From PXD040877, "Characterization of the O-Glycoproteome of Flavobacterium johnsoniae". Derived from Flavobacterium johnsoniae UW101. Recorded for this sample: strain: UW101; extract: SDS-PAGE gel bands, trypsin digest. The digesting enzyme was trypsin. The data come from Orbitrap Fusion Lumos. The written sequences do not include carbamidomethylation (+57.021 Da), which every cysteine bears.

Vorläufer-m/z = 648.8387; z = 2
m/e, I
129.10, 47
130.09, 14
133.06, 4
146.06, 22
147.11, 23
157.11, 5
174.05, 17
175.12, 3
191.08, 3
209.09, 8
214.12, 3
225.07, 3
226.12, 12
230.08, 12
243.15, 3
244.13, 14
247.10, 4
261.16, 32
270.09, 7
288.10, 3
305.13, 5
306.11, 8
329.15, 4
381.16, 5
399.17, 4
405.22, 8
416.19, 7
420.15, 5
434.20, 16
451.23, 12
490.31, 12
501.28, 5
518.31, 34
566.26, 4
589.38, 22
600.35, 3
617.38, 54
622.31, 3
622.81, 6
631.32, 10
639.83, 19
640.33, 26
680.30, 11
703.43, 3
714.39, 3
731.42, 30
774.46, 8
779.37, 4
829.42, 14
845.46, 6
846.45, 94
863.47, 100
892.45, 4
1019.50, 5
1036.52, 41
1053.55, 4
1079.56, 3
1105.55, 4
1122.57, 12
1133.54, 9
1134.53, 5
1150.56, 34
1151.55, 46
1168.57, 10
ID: RTFLVNDW[Trp->Kynurenin]NK (strong)
Modified residues: oxidation to kynurenine on W8 | Elemental formula: C58H89N17O17 | Monoisotopic mass: 1295.6622 Da | Precursor mass error: +0.5 ppm | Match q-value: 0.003 | Protein: Secretion system C-terminal sorting domain-containing protein (Fjoh_2150, A5FHZ4) | Residues: 231-240 | Species: Flavobacterium johnsoniae
Marked peaks: 129.10 -> y(1)-H2O; 130.09 -> y(1)-NH3; 147.11 -> y(1); 214.12 -> int. VN; 230.08 -> int. ND; 243.15 -> y(2)-H2O; 244.13 -> y(2)-NH3; 261.16 -> y(2); 305.13 -> int. W[Trp->Kynurenin]N; 306.11 -> int. DW[Trp->Kynurenin]; 329.15 -> int. VND; 405.22 -> b(3); 420.15 -> int. NDW[Trp->Kynurenin]; 434.20 -> y(3)-NH3; 451.23 -> y(3); 490.31 -> a(4); 501.28 -> b(4)-NH3; 518.31 -> b(4); 566.26 -> y(4); 589.38 -> a(5); 600.35 -> b(5)-NH3; 617.38 -> b(5); 639.83 -> parent-H2O(2+); 640.33 -> parent-NH3(2+); 680.30 -> y(5); 703.43 -> a(6); 714.39 -> b(6)-NH3; 731.42 -> b(6); 779.37 -> y(6); 829.42 -> b(7)-NH3; 846.45 -> b(7); 892.45 -> y(7); 1019.50 -> b(8)-NH3; 1036.52 -> b(8); 1122.57 -> y(9)-H2O; 1133.54 -> b(9)-NH3; 1150.56 -> b(9)